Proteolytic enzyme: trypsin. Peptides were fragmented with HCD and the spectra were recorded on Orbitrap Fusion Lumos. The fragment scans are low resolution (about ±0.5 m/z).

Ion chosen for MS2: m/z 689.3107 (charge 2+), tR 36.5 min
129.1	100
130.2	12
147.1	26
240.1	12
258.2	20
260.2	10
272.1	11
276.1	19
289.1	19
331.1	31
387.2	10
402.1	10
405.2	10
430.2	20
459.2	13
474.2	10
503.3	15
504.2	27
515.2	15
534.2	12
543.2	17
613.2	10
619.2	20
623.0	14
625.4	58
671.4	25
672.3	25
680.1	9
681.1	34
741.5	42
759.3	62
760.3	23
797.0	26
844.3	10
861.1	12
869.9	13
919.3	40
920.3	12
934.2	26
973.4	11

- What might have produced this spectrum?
  KC[Carbamidomethyl]GIC[Carbamidomethyl]PQEEEK (99%)

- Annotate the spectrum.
  129.1: y1-H2O | 147.1: y1 | 258.2: y2-H2O | 272.1: b2-NH3 | 276.1: y2 | 289.1: b2 | 387.2: y3-H2O | 405.2: y3 | 459.2: b4 | 534.2: y4 | 619.2: b5 | 625.4: y10(2+) | 680.1: precursor-H2O(2+) | 681.1: precursor-NH3(2+) | 759.3: y6 | 760.3: y6 13C | 844.3: b7 | 919.3: y7 | 920.3: y7 13C | 973.4: b8

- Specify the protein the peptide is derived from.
  SPOC domain-containing protein 1 (Spocd1, B1ASB6), residues 106 to 116.

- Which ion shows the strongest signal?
  Peak m/z 129.1 -> y1-H2O: the last residue (K), charge 1+ after loss of water.

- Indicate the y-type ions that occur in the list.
  y1, y2, y3, y4, y6, y7 and y10.

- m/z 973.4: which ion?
  m/z 973.4 is assigned as b8, that is, the first 8 residues (KCGICPQE), charge 1+.